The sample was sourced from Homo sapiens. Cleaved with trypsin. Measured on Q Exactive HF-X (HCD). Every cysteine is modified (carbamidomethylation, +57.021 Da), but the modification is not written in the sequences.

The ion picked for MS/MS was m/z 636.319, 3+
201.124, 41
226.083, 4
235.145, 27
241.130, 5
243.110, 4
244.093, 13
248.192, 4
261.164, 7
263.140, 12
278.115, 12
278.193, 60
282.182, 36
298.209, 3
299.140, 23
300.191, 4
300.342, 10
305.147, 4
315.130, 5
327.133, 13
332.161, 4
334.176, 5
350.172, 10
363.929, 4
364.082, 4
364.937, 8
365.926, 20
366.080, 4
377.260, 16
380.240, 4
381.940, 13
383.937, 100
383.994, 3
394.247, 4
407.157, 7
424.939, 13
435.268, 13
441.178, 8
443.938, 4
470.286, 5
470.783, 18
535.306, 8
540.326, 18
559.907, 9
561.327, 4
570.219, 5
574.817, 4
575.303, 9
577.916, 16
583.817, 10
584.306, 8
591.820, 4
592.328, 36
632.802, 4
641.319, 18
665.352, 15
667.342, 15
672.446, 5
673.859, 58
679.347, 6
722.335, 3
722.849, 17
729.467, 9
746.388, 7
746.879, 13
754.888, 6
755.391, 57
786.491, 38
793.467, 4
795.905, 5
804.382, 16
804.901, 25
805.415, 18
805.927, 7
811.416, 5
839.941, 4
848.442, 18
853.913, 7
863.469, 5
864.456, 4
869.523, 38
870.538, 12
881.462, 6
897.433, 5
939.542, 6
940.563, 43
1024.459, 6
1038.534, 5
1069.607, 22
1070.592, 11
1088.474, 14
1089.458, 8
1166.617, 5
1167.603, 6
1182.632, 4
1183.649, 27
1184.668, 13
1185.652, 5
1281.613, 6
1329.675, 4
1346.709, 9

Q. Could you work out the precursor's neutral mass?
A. Applying (m/z − 1.00728) × 3 yields 1905.935 Da.

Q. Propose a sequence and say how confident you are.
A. ISVYYNEAT(ph)GGK(+4)YVPR(+6), probability 0.99

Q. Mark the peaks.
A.
m/z 201.124: b2
m/z 226.083: int. NE-18
m/z 235.145: int. VY-28
m/z 244.093: int. NE
m/z 261.164: y2-17
m/z 263.140: int. VY
m/z 278.115: int. YN
m/z 278.193: y2
m/z 282.182: b3-18
m/z 299.140: int. YY-28
m/z 300.191: b3
m/z 315.130: int. NEA
m/z 327.133: int. YY
m/z 332.161: int. SVY-18
m/z 350.172: int. SVY
m/z 377.260: y3
m/z 407.157: int. YNE
m/z 435.268: y8-98(2+)
m/z 441.178: int. YYN
m/z 470.783: y9-98(2+)
m/z 535.306: y10-98(2+)
m/z 540.326: y4
m/z 570.219: int. YYNE
m/z 592.328: y11-98(2+)
m/z 632.802: y11-17(2+)
m/z 641.319: y11(2+)
m/z 672.446: y5
m/z 673.859: y12-98(2+)
m/z 722.849: y12(2+)
m/z 729.467: y6
m/z 755.391: y13-98(2+)
m/z 786.491: y7
m/z 804.382: y13(2+)
m/z 848.442: y15-98(2+)
m/z 853.913: y14(2+)
m/z 869.523: y8-98
m/z 897.433: y15(2+)
m/z 940.563: y9-98
m/z 1038.534: y9
m/z 1069.607: y10-98
m/z 1183.649: y11-98
m/z 1281.613: y11
m/z 1346.709: y12-98

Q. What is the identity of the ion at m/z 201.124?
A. m/z 201.124 is b2: the first 2 residues (IS), charge 1+.